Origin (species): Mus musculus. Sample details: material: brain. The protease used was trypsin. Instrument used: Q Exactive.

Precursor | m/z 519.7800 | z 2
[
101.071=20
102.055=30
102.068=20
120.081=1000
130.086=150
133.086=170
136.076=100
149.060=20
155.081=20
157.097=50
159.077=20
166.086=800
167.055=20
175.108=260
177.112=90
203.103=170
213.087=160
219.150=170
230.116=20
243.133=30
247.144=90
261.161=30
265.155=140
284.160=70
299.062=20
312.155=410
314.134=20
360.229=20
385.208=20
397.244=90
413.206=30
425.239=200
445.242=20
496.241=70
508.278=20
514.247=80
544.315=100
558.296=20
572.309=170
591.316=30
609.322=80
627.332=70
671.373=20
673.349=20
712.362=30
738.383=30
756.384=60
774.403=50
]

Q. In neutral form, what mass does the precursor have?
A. It is 1037.545 Da, since (m/z − 1.00728) × 2 gives that value.

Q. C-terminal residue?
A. F = phenylalanine.

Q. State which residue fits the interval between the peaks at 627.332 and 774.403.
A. With a residue mass of 147.068, phenylalanine (F) matches the gap of 147.071.

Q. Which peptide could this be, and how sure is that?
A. TTPDVIFVF - 99%

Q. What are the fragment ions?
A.
- 120.08: F immonium
- 166.09: y1
- 175.11: a2
- 203.10: b2
- 213.09: int. PD
- 247.14: y2-H2O
- 261.16: int. IF
- 265.16: y2
- 312.16: int. PDV
- 314.13: int. TPD
- 360.23: int. VIF
- 413.21: int. TPDV
- 425.24: int. PDVI
- 496.24: b5-H2O
- 514.25: b5
- 572.31: int. PDVIF
- 609.32: b6-H2O
- 627.33: b6
- 671.37: int. PDVIFV
- 756.38: b7-H2O
- 774.40: b7